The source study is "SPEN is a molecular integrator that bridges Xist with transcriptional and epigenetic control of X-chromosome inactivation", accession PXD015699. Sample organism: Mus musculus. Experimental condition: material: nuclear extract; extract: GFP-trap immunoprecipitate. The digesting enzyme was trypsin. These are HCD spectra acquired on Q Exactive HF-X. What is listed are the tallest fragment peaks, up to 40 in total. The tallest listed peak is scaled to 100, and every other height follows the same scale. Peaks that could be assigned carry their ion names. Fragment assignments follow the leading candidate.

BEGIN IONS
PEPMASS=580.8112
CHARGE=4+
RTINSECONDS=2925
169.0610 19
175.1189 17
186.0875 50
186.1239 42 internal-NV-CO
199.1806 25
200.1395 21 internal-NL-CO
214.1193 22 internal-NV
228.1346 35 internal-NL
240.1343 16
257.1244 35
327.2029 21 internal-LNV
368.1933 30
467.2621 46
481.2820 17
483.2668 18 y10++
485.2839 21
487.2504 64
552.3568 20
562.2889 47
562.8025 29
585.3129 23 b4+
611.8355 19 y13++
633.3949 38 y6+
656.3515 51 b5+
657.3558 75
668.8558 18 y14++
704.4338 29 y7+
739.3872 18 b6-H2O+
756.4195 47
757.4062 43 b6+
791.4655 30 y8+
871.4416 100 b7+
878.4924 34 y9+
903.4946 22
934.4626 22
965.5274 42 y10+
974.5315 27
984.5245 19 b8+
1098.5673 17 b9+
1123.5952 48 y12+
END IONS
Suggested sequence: WRELATNLNVGTSSSAASSLKK (confidence 0.99)
Modified residues: none
Elemental formula: C99H166N30O34
Explained intensity: 52%
Cleavages seen: 12 of 21
Order not shown by the fragments: W1-L4, G11-T12, A17-K22
Further peaks fit a co-eluting peptide: GQAFVGLPNEK, 2+, precursor 580.31. Ions: b2+ 186.0875, b3+ 257.1244, y4+ 487.2504, y6+ 657.3558, y7+ 756.4195, y8+ 903.4946, y9+ 974.5315